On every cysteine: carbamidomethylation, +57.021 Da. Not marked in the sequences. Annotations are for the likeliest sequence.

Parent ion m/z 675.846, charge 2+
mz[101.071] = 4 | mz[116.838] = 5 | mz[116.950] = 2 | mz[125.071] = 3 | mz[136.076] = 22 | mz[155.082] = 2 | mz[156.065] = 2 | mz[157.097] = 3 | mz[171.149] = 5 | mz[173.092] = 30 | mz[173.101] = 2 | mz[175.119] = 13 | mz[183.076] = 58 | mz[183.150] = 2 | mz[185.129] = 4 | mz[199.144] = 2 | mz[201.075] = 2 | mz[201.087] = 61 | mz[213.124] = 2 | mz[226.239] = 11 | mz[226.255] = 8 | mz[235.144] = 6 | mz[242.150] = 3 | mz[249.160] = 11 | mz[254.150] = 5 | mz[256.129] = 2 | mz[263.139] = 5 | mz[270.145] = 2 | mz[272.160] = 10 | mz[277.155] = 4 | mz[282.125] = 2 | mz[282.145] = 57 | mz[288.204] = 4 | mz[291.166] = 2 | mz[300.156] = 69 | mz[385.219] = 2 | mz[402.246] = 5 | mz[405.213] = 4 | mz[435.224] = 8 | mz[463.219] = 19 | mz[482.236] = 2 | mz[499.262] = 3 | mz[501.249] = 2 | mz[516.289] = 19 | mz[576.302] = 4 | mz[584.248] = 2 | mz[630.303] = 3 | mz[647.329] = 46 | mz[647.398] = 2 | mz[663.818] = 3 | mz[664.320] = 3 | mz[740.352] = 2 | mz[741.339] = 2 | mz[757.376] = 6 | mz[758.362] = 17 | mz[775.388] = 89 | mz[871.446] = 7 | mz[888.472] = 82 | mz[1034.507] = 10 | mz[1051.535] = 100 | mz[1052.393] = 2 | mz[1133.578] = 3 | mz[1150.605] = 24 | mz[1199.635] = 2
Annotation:
y1 +R 175.119
y2 +L 288.204
y3 +N 402.246
y4 +N 516.289
y5 +M 647.329
y6 +Q 775.388
y7 +L 888.472
y8 +Y 1051.535
y9 +V 1150.605
b2 +[Delta:H(2)C(2)]-SS 201.087
b3 +V 300.156
b4 +Y 463.219
b5 +L 576.302
y3-NH3 385.219
y4-NH3 499.262
y5-NH3 630.303
y6-NH3 758.362
y7-NH3 871.446
y8-NH3 1034.507
y9-NH3 1133.578
b2-H2O 183.076
b3-H2O 282.145
a2 173.092
a3 272.160
a4 435.224
internal VY-CO 235.144
internal LQ 242.150
internal YL-CO 249.160
internal VY 263.139
internal YL 277.155
internal YLQ 405.213
imm Q 101.071
imm Y 136.076
Likeliest peptide: [Delta:H(2)C(2)]-SSVYLQMNNLR [probable]
Calculated monoisotopic mass: 1349.6762 Da; Explained intensity: 89%; Bonds covered: 9 of 10; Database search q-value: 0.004; Stretches of unproven order: S1-S2

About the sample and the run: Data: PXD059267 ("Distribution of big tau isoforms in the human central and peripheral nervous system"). Organism: Homo sapiens. Sample conditions: material: spinal cord. The proteins were cleaved with trypsin. Precursors were fragmented using HCD; instrument: Orbitrap Exploris 480.